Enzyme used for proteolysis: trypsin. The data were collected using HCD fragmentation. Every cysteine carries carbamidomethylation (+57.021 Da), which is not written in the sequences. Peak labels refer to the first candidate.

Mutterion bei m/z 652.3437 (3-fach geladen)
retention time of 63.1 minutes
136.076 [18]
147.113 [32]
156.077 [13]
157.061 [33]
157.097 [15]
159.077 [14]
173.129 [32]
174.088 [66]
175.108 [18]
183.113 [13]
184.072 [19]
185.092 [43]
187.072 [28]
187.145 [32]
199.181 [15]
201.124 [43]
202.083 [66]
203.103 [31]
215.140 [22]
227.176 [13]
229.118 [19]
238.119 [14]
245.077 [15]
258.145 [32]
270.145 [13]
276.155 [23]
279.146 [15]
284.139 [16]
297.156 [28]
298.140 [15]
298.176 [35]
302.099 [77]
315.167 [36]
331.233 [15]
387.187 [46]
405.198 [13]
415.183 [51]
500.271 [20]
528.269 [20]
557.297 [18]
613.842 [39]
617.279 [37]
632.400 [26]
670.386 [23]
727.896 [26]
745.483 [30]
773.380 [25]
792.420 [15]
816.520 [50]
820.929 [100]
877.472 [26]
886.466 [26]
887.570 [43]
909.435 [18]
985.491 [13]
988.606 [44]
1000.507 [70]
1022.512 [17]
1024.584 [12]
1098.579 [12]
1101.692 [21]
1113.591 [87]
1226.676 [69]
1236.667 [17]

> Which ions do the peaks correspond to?
147.113 = y1; 276.155 = y2; 405.198 = y3; 203.103 = y3²⁺; 617.279 = y5; 773.380 = y6; 886.466 = y7; 1000.507 = y8; 1113.591 = y9; 557.297 = y9²⁺; 1226.676 = y10; 613.842 = y10²⁺; 670.386 = y11²⁺; 727.896 = y12²⁺; 792.420 = y13²⁺; 820.929 = y14²⁺; 877.472 = y15²⁺; 202.083 = b2; 315.167 = b3; 258.145 = y2-H2O; 387.187 = y3-H2O; 184.072 = b2-H2O; 297.156 = b3-H2O; 298.140 = b3-NH3; 174.088 = a2; 159.077 = int(GE-CO); 173.129 = int(SL-CO); 183.113 = int(SL-H2O); 187.072 = int(GE); 199.181 = int(IL-CO); 201.124 = int(SL); 227.176 = int(IL); 229.118 = int(DI); 245.077 = int(ED); 302.099 = int(GED); 415.183 = int(LGED)

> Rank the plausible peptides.
NSLGEDILLNLRPDEEK
Certainty: near certain

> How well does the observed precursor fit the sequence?
From the calculated m/z, 652.3409, an error of +4.4 ppm follows.